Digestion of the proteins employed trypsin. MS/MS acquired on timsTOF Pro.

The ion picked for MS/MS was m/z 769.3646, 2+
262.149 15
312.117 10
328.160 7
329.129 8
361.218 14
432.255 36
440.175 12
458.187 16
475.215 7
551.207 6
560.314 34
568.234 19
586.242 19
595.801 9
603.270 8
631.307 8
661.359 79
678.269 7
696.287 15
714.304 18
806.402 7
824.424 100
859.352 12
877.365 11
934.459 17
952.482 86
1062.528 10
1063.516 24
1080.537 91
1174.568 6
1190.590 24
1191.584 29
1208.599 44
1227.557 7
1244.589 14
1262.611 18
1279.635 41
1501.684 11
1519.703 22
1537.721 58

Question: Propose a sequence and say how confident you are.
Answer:
* EEAQQQYTQAVSR [99%]

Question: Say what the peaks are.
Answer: y2 (262.15) | b3-H2O (312.12) | int. AQQ (328.16) | y3 (361.22) | y4 (432.26) | b4-H2O (440.18) | b4 (458.19) | y5 (560.31) | b5-H2O (568.23) | b5 (586.24) | y10-H2O(2+) (595.80) | y6 (661.36) | b6-H2O (696.29) | b6 (714.30) | y7 (824.42) | b7-H2O (859.35) | b7 (877.37) | y8 (952.48) | y9-H2O (1062.53) | y9-NH3 (1063.52) | y9 (1080.54) | y10-H2O (1190.59) | y10-H2O+i (1191.58) | y10 (1208.60) | y11-NH3 (1262.61) | y11 (1279.64) | p (1537.72)

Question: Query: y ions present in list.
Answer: y2, y3, y4, y5, y6, y7, y8, y9, y10 and y11.

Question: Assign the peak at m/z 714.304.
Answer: The peak at m/z 714.304 is the ion b6, which here means the first 6 residues (EEAQQQ), charge 1+.

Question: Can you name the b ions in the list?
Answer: b4, b5, b6 and b7.

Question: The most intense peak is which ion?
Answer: For m/z 824.424, the assignment is y7: the last 7 residues (YTQAVSR), charge 1+.